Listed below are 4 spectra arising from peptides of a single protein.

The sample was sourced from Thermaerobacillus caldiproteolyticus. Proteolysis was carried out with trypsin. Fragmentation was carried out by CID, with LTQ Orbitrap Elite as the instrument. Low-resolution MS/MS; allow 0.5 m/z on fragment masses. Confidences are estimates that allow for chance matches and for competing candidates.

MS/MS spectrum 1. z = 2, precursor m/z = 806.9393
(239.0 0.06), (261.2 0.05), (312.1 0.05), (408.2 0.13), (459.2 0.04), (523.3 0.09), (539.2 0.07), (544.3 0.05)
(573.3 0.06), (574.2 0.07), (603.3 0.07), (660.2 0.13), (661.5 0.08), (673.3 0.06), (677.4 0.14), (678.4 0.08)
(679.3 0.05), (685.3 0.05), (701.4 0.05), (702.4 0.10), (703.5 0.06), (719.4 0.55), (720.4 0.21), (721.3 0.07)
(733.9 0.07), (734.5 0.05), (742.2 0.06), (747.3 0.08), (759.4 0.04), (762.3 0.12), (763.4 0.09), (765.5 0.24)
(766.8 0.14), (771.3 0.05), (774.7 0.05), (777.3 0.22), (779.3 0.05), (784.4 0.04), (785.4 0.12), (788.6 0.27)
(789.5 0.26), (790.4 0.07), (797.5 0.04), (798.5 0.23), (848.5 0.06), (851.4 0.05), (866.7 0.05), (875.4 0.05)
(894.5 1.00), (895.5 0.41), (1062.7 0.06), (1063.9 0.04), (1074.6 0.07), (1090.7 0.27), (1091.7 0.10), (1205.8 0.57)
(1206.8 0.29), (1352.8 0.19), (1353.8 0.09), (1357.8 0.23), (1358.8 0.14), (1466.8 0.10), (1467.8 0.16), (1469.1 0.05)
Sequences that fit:
1) VRPGELLEPVDFNK - very strong, 99%
Ions assigned: y2+ 261.2, y3+ 408.2, y4+ 523.3, y6+ 719.4, y7+ 848.5, y9+ 1074.6, y12+ 1357.8, b7+ 765.5, b8+ 894.5, b10+ 1090.7, b11+ 1205.8, b11++ 603.3, b12+ 1352.8, b13+ 1466.8, b13++ 733.9, y6-H2O+ 701.4, y6-NH3+ 702.4, a10+ 1062.7, y6-NH3+ isotope 703.5, y6+ isotope 720.4, b8+ isotope 895.5, b10+ isotope 1091.7, b11+ isotope 1206.8, b12+ isotope 1353.8, y12+ isotope 1358.8

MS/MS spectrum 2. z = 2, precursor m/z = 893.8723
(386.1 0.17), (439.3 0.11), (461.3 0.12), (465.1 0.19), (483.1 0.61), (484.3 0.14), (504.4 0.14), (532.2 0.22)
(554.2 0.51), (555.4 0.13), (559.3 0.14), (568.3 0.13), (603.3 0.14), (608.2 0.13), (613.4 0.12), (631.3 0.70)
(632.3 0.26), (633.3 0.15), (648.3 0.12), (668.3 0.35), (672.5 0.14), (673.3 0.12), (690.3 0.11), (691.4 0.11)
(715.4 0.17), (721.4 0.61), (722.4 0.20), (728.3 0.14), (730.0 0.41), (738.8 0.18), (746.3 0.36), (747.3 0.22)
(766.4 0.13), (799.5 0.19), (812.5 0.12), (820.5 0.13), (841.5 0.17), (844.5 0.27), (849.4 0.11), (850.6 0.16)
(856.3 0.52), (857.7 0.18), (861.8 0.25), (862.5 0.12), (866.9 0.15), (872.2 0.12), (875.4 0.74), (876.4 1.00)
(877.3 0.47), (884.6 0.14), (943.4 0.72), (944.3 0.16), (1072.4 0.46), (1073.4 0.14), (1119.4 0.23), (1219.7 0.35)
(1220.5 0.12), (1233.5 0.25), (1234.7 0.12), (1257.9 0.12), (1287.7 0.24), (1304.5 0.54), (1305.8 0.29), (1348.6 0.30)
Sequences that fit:
1) FYQEFESGMNAPHTE - very strong, 99%
Ions assigned: y3+ 386.1, y4+ 483.1, y5+ 554.2, y6+ 668.3, y7+ 799.5, y8+ 856.3, y9+ 943.4, y10+ 1072.4, y11+ 1219.7, y12+ 1348.6, y13++ 738.8, b3+ 439.3, b4+ 568.3, b5+ 715.4, b6+ 844.5, b9+ 1119.4, b10+ 1233.5, b11+ 1304.5, y14++ or b14++ 820.5, y4+ isotope 484.3, y5+ isotope 555.4, y9+ isotope 944.3, y10+ isotope 1073.4, y11+ isotope 1220.5, b10+ isotope 1234.7

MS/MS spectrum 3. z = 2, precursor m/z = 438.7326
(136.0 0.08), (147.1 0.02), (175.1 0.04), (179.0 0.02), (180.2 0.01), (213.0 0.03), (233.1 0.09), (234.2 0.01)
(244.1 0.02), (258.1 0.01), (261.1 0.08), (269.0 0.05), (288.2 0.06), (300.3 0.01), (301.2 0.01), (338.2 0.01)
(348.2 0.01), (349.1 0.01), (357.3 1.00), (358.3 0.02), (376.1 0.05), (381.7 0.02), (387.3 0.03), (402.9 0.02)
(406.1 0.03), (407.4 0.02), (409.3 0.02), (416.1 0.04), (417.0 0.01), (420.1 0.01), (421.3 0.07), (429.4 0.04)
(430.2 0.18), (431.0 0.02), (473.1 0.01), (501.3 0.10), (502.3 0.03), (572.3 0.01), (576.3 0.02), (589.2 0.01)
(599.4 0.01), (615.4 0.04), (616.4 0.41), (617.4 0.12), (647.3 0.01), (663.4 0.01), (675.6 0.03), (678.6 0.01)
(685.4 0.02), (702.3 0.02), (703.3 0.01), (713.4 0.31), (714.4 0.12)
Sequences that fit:
1) YPDNVIR - very strong, 99%
Ions assigned: y1+ 175.1, y2+ 288.2, y3+ 387.3, y4+ 501.3, y5+ 616.4, y6+ 713.4, y6++ 357.3, b2+ 261.1, b3+ 376.1, b6+ 702.3, a2+ 233.1, y4+ isotope 502.3, y5+ isotope 617.4, b6+ isotope 703.3, y6+ isotope 714.4

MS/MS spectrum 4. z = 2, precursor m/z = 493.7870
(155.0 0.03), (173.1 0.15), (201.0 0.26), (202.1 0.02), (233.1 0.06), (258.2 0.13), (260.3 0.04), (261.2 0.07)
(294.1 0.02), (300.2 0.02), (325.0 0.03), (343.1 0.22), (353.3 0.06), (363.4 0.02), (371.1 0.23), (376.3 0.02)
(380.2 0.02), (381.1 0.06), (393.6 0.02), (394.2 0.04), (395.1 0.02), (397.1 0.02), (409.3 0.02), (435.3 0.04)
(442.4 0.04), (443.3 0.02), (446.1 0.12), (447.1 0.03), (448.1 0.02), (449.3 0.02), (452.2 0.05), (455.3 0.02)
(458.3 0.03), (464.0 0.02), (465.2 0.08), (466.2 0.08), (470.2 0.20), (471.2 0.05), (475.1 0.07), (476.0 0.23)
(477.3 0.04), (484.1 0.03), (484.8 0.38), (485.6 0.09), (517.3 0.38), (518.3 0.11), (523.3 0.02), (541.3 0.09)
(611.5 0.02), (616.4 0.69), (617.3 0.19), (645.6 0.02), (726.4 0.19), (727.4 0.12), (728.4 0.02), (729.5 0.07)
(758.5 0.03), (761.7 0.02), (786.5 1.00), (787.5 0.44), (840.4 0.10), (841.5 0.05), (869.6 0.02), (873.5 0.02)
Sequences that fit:
1) AEGLVAWIK - very strong, 99%
Ions assigned: y2+ 260.3, y3+ 446.1, y4+ 517.3, y5+ 616.4, y6+ 729.5, y7+ 786.5, b2+ 201.0, b3+ 258.2, b4+ 371.1, b5+ 470.2, b6+ 541.3, b8+ 840.4, b5-H2O+ 452.2, b6-H2O+ 523.3, a2+ 173.1, a4+ 343.1, parent-H2O++ 484.8, y3+ isotope 447.1, b5+ isotope 471.2, y4+ isotope 518.3, y5+ isotope 617.3, y7+ isotope 787.5, b8+ isotope 841.5

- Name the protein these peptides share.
  Pyruvate carboxylase (HNR31_000896, A0A7V9Z4Z8).

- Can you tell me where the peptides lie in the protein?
  AEGLVAWIK (521-529), YPDNVIR (625-631), FYQEFESGMNAPHTE (814-828), VRPGELLEPVDFNK (944-957).

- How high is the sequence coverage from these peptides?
  45 of 1147 amino acid residues (4%).